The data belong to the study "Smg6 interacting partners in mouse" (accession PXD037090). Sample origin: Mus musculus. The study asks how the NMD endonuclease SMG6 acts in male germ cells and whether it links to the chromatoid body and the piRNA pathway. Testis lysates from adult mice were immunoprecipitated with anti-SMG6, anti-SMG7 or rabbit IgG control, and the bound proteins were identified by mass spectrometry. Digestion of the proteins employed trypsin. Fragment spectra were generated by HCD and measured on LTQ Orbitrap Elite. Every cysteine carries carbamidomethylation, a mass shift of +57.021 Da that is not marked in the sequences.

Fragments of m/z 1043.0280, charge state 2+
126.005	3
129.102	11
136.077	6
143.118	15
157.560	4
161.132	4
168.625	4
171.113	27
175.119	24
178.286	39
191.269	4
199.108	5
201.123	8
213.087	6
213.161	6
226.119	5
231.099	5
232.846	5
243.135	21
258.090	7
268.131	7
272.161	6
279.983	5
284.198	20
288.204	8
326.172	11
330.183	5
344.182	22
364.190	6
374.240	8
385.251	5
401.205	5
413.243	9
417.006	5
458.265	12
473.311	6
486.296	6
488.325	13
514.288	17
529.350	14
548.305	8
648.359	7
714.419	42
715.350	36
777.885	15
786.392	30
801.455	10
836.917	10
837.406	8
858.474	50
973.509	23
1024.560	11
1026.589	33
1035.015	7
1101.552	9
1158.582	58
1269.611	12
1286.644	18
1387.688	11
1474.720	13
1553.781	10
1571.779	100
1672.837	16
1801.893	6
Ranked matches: {"AVLETPSTQGQDGSPESLIR": "99%"}
Mods: none | Formula: C87H145N25O34 | Precursor mass error: +1.4 ppm | Share of listed intensity explained: 69%
Peak annotations: 143.118 (a2), 171.113 (b2), 175.119 (y1), 199.108 (TP internal), 201.123 (SL internal), 213.087 (ET-18 internal), 213.161 (VL internal), 231.099 (ET internal), 243.135 (LE internal), 284.198 (b3), 288.204 (y2), 326.172 (LET-18 internal), 344.182 (LET internal), 413.243 (b4), 486.296 (a5), 488.325 (y4), 514.288 (b5), 714.419 (y6), 777.885 (y15-17(2+)), 786.392 (y15(2+)), 801.455 (y7), 836.917 (y16(2+)), 858.474 (y8), 973.509 (y9), 1101.552 (y10), 1158.582 (y11), 1269.611 (y12-17), 1286.644 (y12), 1387.688 (y13), 1474.720 (y14), 1553.781 (y15-18), 1571.779 (y15), 1672.837 (y16)